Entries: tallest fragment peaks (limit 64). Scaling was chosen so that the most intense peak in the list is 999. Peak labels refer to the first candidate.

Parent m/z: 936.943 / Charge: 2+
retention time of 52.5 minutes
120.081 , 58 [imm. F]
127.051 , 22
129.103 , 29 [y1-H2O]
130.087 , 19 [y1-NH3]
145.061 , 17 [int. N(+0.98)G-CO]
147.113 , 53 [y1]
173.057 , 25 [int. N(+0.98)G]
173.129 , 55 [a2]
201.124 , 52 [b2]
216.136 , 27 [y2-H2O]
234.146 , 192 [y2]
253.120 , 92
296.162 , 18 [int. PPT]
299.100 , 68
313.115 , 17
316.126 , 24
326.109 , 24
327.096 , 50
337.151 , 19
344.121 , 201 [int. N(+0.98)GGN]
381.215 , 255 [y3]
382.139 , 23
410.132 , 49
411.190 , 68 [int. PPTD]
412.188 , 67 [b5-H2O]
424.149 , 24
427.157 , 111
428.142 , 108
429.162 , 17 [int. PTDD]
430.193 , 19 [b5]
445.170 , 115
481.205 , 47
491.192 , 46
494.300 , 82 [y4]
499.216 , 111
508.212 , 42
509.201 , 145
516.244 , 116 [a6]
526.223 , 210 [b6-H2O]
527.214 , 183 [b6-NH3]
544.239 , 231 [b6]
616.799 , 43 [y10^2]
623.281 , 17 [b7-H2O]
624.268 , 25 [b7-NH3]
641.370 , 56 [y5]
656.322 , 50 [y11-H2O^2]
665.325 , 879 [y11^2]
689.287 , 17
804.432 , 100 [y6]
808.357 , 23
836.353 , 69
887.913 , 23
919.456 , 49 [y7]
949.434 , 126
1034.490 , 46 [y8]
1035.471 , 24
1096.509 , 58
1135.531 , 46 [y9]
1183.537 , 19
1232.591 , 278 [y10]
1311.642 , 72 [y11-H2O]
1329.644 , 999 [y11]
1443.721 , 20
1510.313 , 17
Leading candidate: VTN(+0.98)GGNPPTDDYFIFSK (prob. 0.99)
PTMs: deamidation on N3
Chemical formula: C85H121N19O29
Calculated monoisotopic mass: 1871.8578 Da
Bond coverage: 13 of 16
Protein: Chondroitin sulfate synthase 3 (CHSY3, Q70JA7)
Protein positions: 754-770
Protein's organism: Homo sapiens
Order not fixed by the main ion series: V1-T2, N3-G5

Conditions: The analysed material came from Homo sapiens. Proteolysis: trypsin. How were the ions fragmented? By HCD.